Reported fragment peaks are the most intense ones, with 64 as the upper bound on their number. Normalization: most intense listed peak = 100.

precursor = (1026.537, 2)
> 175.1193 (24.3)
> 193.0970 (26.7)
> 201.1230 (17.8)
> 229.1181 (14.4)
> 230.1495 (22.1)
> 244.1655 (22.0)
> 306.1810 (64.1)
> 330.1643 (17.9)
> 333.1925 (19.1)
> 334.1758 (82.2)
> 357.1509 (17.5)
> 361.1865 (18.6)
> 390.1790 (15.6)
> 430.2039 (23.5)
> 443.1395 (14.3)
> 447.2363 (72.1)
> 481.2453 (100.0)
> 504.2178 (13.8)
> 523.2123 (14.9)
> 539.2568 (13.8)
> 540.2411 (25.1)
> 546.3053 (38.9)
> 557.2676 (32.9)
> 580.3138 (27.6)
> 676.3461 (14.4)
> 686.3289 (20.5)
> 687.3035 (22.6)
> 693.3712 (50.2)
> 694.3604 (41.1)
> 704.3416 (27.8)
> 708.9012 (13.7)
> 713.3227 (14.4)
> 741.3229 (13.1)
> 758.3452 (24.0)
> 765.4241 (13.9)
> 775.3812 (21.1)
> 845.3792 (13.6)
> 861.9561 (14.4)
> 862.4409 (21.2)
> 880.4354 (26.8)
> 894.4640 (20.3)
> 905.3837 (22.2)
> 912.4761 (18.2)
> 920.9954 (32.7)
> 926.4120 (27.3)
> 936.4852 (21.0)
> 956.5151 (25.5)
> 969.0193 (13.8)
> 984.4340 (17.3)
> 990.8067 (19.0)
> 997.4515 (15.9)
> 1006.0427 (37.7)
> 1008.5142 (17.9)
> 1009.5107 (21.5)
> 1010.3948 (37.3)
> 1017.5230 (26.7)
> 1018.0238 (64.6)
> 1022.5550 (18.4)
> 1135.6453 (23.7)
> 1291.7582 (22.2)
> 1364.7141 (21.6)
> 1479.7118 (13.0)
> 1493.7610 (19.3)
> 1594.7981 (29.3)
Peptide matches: {"DLTKTENDLKEFTQTLR": 0.99}
Modified residues: none | Explained intensity: 21% | Protein match: Uncharacterized protein (NEMVEDRAFT_v1g244297, A7SCG8) | Location: 355-371 | Taxon: Nematostella vectensis
Peak annotations:
> 175.1193 (24.3) [y(1)+]
> 193.0970 (26.7) [?]
> 201.1230 (17.8) [a(2)+]
> 229.1181 (14.4) [b(2)+]
> 230.1495 (22.1) [?]
> 244.1655 (22.0) [?]
> 306.1810 (64.1) [?]
> 330.1643 (17.9) [b(3)+]
> 333.1925 (19.1) [?]
> 334.1758 (82.2) [?]
> 357.1509 (17.5) [?]
> 361.1865 (18.6) [?]
> 390.1790 (15.6) [?]
> 430.2039 (23.5) [?]
> 443.1395 (14.3) [?]
> 447.2363 (72.1) [?]
> 481.2453 (100.0) [?]
> 504.2178 (13.8) [?]
> 523.2123 (14.9) [?]
> 539.2568 (13.8) [?]
> 540.2411 (25.1) [?]
> 546.3053 (38.9) [?]
> 557.2676 (32.9) [?]
> 580.3138 (27.6) [?]
> 676.3461 (14.4) [?]
> 686.3289 (20.5) [?]
> 687.3035 (22.6) [?]
> 693.3712 (50.2) [?]
> 694.3604 (41.1) [?]
> 704.3416 (27.8) [?]
> 708.9012 (13.7) [?]
> 713.3227 (14.4) [?]
> 741.3229 (13.1) [?]
> 758.3452 (24.0) [?]
> 765.4241 (13.9) [y(6)+]
> 775.3812 (21.1) [?]
> 845.3792 (13.6) [?]
> 861.9561 (14.4) [y(14)++]
> 862.4409 (21.2) [?]
> 880.4354 (26.8) [?]
> 894.4640 (20.3) [y(7)+]
> 905.3837 (22.2) [?]
> 912.4761 (18.2) [y(15)++]
> 920.9954 (32.7) [?]
> 926.4120 (27.3) [?]
> 936.4852 (21.0) [?]
> 956.5151 (25.5) [?]
> 969.0193 (13.8) [y(16)++]
> 984.4340 (17.3) [?]
> 990.8067 (19.0) [?]
> 997.4515 (15.9) [?]
> 1006.0427 (37.7) [?]
> 1008.5142 (17.9) [?]
> 1009.5107 (21.5) [?]
> 1010.3948 (37.3) [?]
> 1017.5230 (26.7) [p-H2O++]
> 1018.0238 (64.6) [p-NH3++]
> 1022.5550 (18.4) [y(8)+]
> 1135.6453 (23.7) [y(9)+]
> 1291.7582 (22.2) [?]
> 1364.7141 (21.6) [y(11)+]
> 1479.7118 (13.0) [?]
> 1493.7610 (19.3) [y(12)+]
> 1594.7981 (29.3) [y(13)+]

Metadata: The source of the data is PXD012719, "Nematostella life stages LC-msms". The sample was obtained from Nematostella vectensis. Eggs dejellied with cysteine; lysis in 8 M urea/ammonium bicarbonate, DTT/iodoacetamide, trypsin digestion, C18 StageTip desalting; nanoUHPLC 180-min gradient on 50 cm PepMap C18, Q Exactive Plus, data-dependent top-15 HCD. enzyme=trypsin. Fragmented using HCD.